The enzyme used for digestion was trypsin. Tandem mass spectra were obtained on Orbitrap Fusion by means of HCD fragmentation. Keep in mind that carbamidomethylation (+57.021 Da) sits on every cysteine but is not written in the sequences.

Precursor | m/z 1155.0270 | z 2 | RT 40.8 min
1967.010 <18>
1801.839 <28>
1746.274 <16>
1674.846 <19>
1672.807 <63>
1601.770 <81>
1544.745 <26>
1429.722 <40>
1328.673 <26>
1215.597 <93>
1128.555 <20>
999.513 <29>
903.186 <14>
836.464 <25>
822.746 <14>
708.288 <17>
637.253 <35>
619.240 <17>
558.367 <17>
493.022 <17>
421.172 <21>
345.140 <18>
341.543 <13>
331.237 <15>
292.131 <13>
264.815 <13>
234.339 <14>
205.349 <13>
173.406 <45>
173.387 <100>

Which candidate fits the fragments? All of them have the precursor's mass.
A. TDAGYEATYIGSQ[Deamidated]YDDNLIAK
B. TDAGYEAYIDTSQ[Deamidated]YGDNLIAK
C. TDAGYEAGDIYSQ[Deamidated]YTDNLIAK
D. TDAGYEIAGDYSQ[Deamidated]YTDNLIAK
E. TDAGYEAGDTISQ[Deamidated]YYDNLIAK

TDAGYEAGDTISQ[Deamidated]YYDNLIAK, labeled E. A count of matched b and y ions gives 8 for A, 8 for B, 10 for C, 6 for D and 15 for E.

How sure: 99%
Ions assigned: 292.131 is int(AGY), 331.237 is y3+, 345.140 is b4+, 421.172 is int(AGYE), 558.367 is y5+, 619.240 is b6-H2O+, 637.253 is b6+, 708.288 is b7+, 836.464 is y7+, 999.513 is y8+, 1128.555 is y9+, 1215.597 is y10+, 1328.673 is y11+, 1429.722 is y12+, 1544.745 is y13+, 1601.770 is y14+, 1672.807 is y15+, 1801.839 is y16+